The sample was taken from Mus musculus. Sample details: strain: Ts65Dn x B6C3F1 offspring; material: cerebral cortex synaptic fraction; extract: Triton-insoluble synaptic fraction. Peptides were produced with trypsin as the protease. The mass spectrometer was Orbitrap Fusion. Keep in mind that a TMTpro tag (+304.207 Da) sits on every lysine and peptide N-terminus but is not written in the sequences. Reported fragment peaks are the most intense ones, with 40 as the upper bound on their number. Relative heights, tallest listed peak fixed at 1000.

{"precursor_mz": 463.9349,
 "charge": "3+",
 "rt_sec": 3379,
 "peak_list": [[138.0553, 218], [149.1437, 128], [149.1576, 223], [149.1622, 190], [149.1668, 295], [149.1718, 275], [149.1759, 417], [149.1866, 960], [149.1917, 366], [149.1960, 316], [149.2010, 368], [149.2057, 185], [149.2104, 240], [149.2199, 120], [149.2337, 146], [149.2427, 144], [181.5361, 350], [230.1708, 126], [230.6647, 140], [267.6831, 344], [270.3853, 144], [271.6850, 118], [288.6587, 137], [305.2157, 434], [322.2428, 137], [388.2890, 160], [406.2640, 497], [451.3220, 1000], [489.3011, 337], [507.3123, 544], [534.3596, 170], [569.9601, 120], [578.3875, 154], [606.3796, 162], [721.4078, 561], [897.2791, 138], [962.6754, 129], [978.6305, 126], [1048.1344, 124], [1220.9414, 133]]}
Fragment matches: y1 451.3220; b1 406.2640; b2 507.3123; b3 606.3796; b4 721.4078; y2-CH4SO 534.3596; b2-H2O 489.3011; a3 578.3875; whole tag 305.2157
Proposed peptide: TTVDAM(ox)K 98%
Modified residues: oxidation on M6
Formula: C47[13C]14H106N10[15N]4O19S
Monoisotopic mass: 1388.7830 Da
Error: -0.1 ppm
Intensity explained: 35%
Bond coverage: 5 of 6
Source protein: Charged multivesicular body protein 5 (Chmp5, Q9D7S9)
Protein's organism: Mus musculus
Residues the ladder does not order: A5-M6